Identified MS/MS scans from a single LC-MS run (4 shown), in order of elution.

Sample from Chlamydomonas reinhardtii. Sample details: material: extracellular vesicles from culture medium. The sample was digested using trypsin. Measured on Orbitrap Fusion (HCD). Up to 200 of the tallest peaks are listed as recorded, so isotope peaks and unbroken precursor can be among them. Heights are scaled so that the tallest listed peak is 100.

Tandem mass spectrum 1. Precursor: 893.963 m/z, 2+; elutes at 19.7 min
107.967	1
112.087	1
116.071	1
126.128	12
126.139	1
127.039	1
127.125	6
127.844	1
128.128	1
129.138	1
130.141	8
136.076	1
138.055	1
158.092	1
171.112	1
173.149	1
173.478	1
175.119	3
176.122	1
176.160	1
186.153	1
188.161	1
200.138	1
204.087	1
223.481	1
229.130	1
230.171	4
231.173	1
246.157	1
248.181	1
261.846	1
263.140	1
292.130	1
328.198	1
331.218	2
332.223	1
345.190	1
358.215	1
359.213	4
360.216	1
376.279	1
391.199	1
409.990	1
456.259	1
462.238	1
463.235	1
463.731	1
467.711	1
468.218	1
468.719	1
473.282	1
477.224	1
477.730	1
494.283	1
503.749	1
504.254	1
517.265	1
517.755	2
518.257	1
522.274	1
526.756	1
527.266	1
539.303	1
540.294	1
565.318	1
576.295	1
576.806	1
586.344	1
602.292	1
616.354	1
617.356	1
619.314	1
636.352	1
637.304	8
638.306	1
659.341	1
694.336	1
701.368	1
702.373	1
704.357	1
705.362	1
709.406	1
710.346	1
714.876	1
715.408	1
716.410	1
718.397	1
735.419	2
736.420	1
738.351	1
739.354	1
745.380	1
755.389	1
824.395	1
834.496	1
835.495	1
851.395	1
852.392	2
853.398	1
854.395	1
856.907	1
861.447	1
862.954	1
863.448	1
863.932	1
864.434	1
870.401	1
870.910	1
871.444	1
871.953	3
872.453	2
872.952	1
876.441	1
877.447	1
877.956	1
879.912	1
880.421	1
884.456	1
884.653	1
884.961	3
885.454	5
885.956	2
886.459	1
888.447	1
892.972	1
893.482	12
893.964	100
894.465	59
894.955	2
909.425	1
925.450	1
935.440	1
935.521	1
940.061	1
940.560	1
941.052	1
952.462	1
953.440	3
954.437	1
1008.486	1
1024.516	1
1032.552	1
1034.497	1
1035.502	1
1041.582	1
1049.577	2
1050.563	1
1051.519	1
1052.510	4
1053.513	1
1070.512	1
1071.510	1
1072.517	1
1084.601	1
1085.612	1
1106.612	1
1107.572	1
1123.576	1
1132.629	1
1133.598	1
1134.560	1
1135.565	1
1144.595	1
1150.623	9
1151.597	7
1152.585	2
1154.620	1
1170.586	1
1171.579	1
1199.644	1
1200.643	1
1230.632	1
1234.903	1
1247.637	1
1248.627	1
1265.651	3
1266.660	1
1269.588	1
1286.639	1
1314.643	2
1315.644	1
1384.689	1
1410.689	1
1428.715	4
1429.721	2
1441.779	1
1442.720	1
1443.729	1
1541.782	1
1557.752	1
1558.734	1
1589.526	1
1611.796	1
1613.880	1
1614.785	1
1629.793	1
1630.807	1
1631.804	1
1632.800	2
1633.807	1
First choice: (+229.16)-EYDTNTVVYQVAR (very strong, 99%)
Annotated peaks:
mz,ion
175.119,y1
246.157,y2
473.282,y4
636.352,y5
735.419,y6
935.521,y8
1049.577,y9
1150.623,y10
1265.651,y11
1428.715,y12
359.213,b1
522.274,b2
637.304,b3
738.351,b4
852.392,b5
953.440,b6
1052.510,b7
1314.643,b9
1442.720,b10
1541.782,b11
158.092,y1-NH3
229.130,y2-NH3
328.198,y3-NH3
456.259,y4-NH3
619.314,y5-NH3
718.397,y6-NH3
1032.552,y9-NH3
1133.598,y10-NH3
1247.637,y11-H2O
1248.627,y11-NH3
1410.689,y12-H2O
935.440,b6-H2O
1034.497,b7-H2O
1134.560,b8-NH3
331.218,a1
494.283,a2
824.395,a5
925.450,a6
1024.516,a7
884.961,prec-H2O^2
885.454,prec-NH3^2
893.964,prec^2
171.112,int. VA
263.140,int. VY
292.130,int. YQ
391.199,int. VYQ
462.238,int. YQVA
112.087,imm R-NH3
136.076,imm Y
230.171,intact tag
126.128,reporter ion
127.125,reporter ion
128.128,reporter ion
129.138,reporter ion
130.141,reporter ion
176.122,y1 isotope
231.173,intact tag isotope
332.223,a1 isotope
360.216,b1 isotope
638.306,b3 isotope
736.420,y6 isotope
739.354,b4 isotope
853.398,b5 isotope
854.395,b5 2nd isotope
885.956,prec-NH3^2 isotope
886.459,prec-NH3^2 2nd isotope
894.465,prec^2 isotope
954.437,b6 isotope
1035.502,b7-H2O isotope
1053.513,b7 isotope
1135.565,b8-NH3 isotope
1266.660,y11 isotope
1315.644,b9 isotope
1429.721,y12 isotope
1443.729,b10 isotope

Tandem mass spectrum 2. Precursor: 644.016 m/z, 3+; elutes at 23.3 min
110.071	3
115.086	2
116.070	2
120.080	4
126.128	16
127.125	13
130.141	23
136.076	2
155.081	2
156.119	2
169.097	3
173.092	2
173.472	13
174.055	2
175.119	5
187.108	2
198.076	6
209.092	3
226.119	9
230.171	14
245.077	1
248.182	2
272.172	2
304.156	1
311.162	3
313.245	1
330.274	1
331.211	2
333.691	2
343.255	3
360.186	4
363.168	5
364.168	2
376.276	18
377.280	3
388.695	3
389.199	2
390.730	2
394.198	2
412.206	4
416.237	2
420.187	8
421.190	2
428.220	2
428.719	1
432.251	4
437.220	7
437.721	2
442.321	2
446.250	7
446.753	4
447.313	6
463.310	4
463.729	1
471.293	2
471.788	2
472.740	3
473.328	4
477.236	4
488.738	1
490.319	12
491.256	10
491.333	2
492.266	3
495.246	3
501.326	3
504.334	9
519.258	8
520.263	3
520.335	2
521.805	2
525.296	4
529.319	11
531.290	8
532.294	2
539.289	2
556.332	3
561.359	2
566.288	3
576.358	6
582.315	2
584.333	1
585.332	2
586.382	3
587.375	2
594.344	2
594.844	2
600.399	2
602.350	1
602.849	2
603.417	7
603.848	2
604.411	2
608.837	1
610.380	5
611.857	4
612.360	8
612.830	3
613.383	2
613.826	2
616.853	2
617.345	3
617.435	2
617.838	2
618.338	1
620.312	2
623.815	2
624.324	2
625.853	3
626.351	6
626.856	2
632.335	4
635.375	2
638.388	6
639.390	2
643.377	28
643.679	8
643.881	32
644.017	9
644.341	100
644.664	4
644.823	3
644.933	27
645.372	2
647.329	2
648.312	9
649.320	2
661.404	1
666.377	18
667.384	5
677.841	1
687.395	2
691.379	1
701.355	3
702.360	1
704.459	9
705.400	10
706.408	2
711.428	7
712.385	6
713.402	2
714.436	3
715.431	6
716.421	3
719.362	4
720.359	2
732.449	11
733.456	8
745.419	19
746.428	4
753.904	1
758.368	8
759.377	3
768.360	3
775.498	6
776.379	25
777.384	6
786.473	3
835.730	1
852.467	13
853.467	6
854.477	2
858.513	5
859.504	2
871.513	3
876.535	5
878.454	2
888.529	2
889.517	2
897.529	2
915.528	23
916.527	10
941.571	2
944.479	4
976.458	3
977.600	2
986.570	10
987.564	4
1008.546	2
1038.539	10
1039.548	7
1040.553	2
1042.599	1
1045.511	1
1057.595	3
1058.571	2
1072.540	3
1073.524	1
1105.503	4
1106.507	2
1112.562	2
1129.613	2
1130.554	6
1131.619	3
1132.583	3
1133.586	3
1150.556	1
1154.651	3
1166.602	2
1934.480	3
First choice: (+229.16)-M(+15.99)AAEAGPAAGLTIAEGVR (very strong, 99%)
Annotated peaks:
mz,ion
175.119,y1
331.211,y3
531.290,y5
745.419,y7
858.513,y8
915.528,y9
986.570,y10
1057.595,y11
1154.651,y12
648.312,b4
719.362,b5
776.379,b6
944.479,b8
1072.540,b10
626.351,y6-H2O
897.529,y9-H2O
701.355,b5-H2O
712.385,b6-CH4SO
758.368,b6-H2O
644.017,prec^3
226.119,int. AGP
230.171,intact tag
126.128,reporter ion
127.125,reporter ion
130.141,reporter ion
532.294,y5 isotope
649.320,b4 isotope
702.360,b5-H2O isotope
720.359,b5 isotope
746.428,y7 isotope
759.377,b6-H2O isotope
777.384,b6 isotope
916.527,y9 isotope

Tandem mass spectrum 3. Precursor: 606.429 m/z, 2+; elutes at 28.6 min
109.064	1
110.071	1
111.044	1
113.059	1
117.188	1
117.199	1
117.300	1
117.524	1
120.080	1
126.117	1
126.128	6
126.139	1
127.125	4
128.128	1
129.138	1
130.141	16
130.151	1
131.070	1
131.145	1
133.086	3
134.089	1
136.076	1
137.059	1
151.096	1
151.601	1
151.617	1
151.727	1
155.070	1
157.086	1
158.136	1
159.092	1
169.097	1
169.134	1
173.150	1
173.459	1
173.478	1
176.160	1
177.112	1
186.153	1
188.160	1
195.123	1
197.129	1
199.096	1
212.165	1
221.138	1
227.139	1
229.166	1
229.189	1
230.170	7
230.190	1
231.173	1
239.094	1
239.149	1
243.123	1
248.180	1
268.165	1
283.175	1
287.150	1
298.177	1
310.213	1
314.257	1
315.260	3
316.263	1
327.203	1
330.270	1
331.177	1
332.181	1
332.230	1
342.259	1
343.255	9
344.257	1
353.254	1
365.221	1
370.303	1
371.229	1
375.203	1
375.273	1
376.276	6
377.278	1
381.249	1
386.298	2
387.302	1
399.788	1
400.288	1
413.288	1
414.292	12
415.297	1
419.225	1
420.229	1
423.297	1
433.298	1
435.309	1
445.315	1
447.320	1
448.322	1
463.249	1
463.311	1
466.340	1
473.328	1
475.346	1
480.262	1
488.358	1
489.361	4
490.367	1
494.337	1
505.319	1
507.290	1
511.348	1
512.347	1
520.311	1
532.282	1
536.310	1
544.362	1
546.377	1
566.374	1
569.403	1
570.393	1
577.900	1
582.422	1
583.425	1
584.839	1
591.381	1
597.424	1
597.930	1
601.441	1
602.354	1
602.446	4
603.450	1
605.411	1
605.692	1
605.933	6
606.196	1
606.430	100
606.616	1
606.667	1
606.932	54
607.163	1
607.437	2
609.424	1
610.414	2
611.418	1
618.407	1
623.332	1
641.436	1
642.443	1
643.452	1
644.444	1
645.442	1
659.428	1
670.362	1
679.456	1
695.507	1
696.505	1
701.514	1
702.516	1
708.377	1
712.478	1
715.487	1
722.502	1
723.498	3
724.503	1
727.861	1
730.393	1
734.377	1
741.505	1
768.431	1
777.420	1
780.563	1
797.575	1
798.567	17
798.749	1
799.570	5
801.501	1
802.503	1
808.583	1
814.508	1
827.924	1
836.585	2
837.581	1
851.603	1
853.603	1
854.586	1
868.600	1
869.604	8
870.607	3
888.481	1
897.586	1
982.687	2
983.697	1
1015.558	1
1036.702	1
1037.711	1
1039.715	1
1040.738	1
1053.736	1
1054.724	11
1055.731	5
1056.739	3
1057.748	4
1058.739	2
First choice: (+229.16)-LAPVLIK(+229.16) (very strong, 99%)
Annotated peaks:
mz,ion
376.276,y1
489.361,y2
602.446,y3
701.514,y4
798.567,y5
399.788,y5^2
869.604,y6
435.309,y6^2
343.255,b1
414.292,b2
511.348,b3
610.414,b4
723.498,b5
836.585,b6
315.260,a1
386.298,a2
582.422,a4
695.507,a5
808.583,a6
597.424,prec-H2O^2
606.430,prec^2
169.097,int. AP
169.134,int. PV-CO
197.129,int. PV
268.165,int. APV
310.213,int. PVL
381.249,int. APVL
423.297,int. PVLI
230.170,intact tag
126.117,reporter ion
126.128,reporter ion
127.125,reporter ion
128.128,reporter ion
129.138,reporter ion
130.141,reporter ion
131.145,reporter ion
231.173,intact tag isotope
316.263,a1 isotope
344.257,b1 isotope
377.278,y1 isotope
387.302,a2 isotope
400.288,y5^2 isotope
415.297,b2 isotope
490.367,y2 isotope
512.347,b3 isotope
583.425,a4 isotope
597.930,prec-H2O^2 isotope
603.450,y3 isotope
606.932,prec^2 isotope
607.437,prec^2 2nd isotope
611.418,b4 isotope
696.505,a5 isotope
702.516,y4 isotope
724.503,b5 isotope
799.570,y5 isotope
837.581,b6 isotope
870.607,y6 isotope

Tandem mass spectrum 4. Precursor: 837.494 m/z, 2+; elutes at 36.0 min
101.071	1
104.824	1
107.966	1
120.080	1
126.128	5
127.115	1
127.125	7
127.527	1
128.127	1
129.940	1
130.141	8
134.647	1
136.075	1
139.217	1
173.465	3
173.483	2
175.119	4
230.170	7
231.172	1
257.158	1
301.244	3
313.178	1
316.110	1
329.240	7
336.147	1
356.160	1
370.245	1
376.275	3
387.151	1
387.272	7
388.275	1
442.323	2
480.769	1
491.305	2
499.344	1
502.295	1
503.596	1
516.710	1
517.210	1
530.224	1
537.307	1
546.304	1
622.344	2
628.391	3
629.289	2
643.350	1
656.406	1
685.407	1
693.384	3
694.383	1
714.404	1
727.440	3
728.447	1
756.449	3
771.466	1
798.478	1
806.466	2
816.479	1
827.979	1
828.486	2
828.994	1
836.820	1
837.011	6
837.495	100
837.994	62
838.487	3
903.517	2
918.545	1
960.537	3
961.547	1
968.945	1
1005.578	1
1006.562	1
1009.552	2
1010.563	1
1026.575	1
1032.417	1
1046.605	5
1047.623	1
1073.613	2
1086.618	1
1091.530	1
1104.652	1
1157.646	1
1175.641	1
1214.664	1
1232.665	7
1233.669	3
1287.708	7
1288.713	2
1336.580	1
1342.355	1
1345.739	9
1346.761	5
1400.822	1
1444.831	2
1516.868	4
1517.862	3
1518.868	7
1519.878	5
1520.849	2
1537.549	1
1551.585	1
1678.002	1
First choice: (+229.16)-VLGEGAFGIVDLVR (very strong, 99%)
Annotated peaks:
mz,ion
175.119,y1
387.272,y3
502.295,y4
771.466,y7
918.545,y8
1046.605,y10
1175.641,y11
1232.665,y12
1345.739,y13
329.240,b1
442.323,b2
499.344,b3
628.391,b4
685.407,b5
756.449,b6
903.517,b7
960.537,b8
1073.613,b9
1287.708,b11
1400.822,b12
257.158,y2-NH3
370.245,y3-NH3
1157.646,y11-H2O
1214.664,y12-H2O
301.244,a1
728.447,a6
828.486,prec-H2O^2
837.495,prec^2
120.080,imm F
230.170,intact tag
126.128,reporter ion
127.125,reporter ion
128.127,reporter ion
130.141,reporter ion
231.172,intact tag isotope
388.275,y3 isotope
828.994,prec-H2O^2 isotope
837.994,prec^2 isotope
961.547,b8 isotope
1233.669,y12 isotope
1288.713,b11 isotope